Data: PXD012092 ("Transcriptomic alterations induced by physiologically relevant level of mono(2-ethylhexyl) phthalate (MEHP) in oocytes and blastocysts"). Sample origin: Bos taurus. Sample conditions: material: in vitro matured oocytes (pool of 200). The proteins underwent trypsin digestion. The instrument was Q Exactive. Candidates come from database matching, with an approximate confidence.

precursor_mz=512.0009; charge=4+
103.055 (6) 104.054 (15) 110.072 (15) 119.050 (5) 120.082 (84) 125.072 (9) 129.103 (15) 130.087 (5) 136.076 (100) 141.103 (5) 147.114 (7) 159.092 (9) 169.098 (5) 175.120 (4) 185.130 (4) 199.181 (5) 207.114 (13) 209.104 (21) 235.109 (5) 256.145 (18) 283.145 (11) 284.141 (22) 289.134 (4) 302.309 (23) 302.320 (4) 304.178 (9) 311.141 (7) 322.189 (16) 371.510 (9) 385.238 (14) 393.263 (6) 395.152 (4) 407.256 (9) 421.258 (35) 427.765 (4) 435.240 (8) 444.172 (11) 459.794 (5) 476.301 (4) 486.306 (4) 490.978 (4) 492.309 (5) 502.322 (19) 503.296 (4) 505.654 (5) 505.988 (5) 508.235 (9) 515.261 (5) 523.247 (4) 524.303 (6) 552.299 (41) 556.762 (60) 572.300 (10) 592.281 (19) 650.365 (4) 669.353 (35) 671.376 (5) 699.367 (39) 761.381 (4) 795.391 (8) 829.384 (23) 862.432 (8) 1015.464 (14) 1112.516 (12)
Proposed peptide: HALVMFYAPWC(+57.02)PHC(+57.02)KK - near certain
Bonds covered: 13 of 15
Protein: Protein disulfide-isomerase A5 (PDIA5, Q2KIL5)
Residues: 418-433
Precursor neutral mass: 2043.974 Da
Order not shown by the fragments: H1-A2, C14-K15
Fragment assignments: immonium M = 104.054; immonium H = 110.072; immonium F = 120.082; y_1-H2O = 129.103; y_1-NH3 = 130.087; immonium Y = 136.076; int. AP-CO = 141.103; y_1 = 147.114; immonium W = 159.092; int. AP = 169.098; int. AL = 185.130; int. YA-CO = 207.114; b_2 = 209.104; int. YA = 235.109; int. PW-CO = 256.145; int. FY-CO = 283.145; int. PW = 284.141; int. C(+57.02)K = 289.134; b_3-H2O = 304.178; int. FY = 311.141; b_3 = 322.189; y_8^3 = 371.510; a_4 = 393.263; int. C(+57.02)PH = 395.152; b_4 = 421.258; y_3 = 435.240; int. PWC(+57.02) = 444.172; y_7^2 = 508.235; int. PHC(+57.02)K = 523.247; a_5 = 524.303; b_5 = 552.299; y_8^2 = 556.762; y_4 = 572.300; y_9^2 = 592.281; y_5 = 669.353; a_6 = 671.376; b_6 = 699.367; y_6 = 829.384; b_7 = 862.432; y_7 = 1015.464; y_8 = 1112.516